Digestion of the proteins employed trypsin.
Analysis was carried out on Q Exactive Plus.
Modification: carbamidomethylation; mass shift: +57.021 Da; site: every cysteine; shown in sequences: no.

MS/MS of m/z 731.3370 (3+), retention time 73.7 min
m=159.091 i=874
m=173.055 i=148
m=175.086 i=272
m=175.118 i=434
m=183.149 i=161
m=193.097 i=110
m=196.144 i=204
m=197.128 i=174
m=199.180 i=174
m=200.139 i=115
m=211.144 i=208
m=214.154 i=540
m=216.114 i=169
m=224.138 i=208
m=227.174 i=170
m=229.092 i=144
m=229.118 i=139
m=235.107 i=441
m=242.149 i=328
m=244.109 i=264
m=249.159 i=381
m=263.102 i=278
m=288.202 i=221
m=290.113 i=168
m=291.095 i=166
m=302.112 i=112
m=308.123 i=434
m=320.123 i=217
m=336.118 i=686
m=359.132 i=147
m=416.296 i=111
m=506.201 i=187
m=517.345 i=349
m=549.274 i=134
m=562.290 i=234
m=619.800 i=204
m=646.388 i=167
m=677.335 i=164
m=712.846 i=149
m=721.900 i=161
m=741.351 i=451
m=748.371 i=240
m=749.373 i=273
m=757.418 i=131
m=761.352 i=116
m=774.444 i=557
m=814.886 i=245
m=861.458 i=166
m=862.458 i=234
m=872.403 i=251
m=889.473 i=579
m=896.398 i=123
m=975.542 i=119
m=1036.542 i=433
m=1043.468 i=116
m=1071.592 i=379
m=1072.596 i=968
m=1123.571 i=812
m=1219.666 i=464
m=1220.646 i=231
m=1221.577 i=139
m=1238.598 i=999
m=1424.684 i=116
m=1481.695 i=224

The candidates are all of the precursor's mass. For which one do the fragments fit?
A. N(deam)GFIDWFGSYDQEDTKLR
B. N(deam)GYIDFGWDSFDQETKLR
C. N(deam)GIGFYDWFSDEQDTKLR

Option B. b and y ions with a match: 7 for A, 20 for B and 10 for C.

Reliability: 0.95
Interpreted peaks: 1238.598 -> y10, 159.091 -> imm W, 1123.571 -> y9, 336.118 -> b3, 889.473 -> y7, 774.444 -> y6, 741.351 -> y12 2+, 235.107 -> int. SF, 175.118 -> y1, 308.123 -> a3, 1036.542 -> y8, 517.345 -> y4, 263.102 -> int. DF, 244.109 -> int. GW, 872.403 -> y14 2+, 814.886 -> y13 2+, 562.290 -> y9 2+, 1481.695 -> y12, 288.202 -> y2, 320.123 -> int. DFG, 619.800 -> y10 2+, 506.201 -> int. DFGW, 216.114 -> int. GW-CO, 646.388 -> y5, 712.846 -> y11 2+, 173.055 -> b2, 359.132 -> int. GWD, 229.118 -> int. ID, 1221.577 -> y10-NH3, 757.418 -> y6-NH3, 1424.684 -> y11, 200.139 -> y3-NH3 2+, 302.112 -> int. WD, 416.296 -> y3